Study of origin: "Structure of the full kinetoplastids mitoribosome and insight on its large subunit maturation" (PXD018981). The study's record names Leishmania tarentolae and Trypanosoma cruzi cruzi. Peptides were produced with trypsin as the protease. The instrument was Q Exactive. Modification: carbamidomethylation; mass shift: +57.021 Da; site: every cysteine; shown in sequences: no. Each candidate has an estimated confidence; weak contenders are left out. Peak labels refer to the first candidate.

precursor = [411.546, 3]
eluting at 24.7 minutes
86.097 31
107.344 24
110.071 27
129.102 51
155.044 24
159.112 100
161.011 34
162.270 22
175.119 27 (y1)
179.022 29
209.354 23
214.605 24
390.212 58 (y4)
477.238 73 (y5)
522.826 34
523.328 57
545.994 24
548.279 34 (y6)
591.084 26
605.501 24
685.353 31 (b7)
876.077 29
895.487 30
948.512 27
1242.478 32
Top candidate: KDVEAAAASGSAR [90%]
PTMs: none
Formula: C49H85N17O20
Monoisotopic mass: 1231.6157 Da
Bonds covered: 4 of 12
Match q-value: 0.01